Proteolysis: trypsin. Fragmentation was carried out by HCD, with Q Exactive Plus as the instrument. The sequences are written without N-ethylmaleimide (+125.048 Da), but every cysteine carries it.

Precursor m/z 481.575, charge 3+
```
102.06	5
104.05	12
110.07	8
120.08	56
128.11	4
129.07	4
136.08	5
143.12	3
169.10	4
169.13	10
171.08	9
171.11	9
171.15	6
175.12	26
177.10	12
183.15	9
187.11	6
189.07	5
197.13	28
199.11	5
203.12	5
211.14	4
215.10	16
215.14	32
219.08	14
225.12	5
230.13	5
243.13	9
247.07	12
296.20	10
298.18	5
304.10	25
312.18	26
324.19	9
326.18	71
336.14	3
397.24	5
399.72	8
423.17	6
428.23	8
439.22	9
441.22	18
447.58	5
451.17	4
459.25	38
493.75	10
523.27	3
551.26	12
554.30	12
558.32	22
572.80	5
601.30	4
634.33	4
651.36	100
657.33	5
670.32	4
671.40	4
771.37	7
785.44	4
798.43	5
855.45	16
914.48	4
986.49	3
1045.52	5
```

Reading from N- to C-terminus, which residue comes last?
Residue: arginine (R).

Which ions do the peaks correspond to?
| m/z | ion |
|---|---|
| 175.12 | y1 +R |
| 312.18 | y2 +H |
| 441.22 | y3 +E |
| 554.30 | y4 +I |
| 651.36 | y5 +P |
| 326.18 | y5^2 |
| 798.43 | y6 +F |
| 399.72 | y6^2 |
| 855.45 | y7 +G |
| 428.23 | y7^2 |
| 986.49 | y8 +M |
| 493.75 | y8^2 |
| 551.26 | y9^2 +D |
| 243.13 | b2 +EL |
| 634.33 | y5-NH3 |
| 225.12 | b2-H2O |
| 324.19 | b3-H2O |
| 439.22 | b4-H2O |
| 102.06 | a1 |
| 215.14 | a2 |
| 183.15 | internal-PI-CO |
| 187.11 | internal-VD-CO |
| 189.07 | internal-MG |
| 211.14 | internal-PI |
| 215.10 | internal-VD |
| 219.08 | internal-DM-CO |
| 247.07 | internal-DM |
| 304.10 | internal-DMG |
| 336.14 | internal-MGF |
| 451.17 | internal-DMGF |
| 104.05 | imm(M) |
| 110.07 | imm(H) |
| 120.08 | imm(F) |

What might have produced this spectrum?
ELVDMGFPIEHR
Match probability: 99%
Probably co-isolated: TPVVMENLVFHR, 3+, precursor 481.26. Ions: b2 199.11, b3 298.18, b4 397.24, y3 459.25, y4 558.32, b6 657.33, y5 671.40, b7 771.37, y6 785.44, y7 914.48, y8 1045.52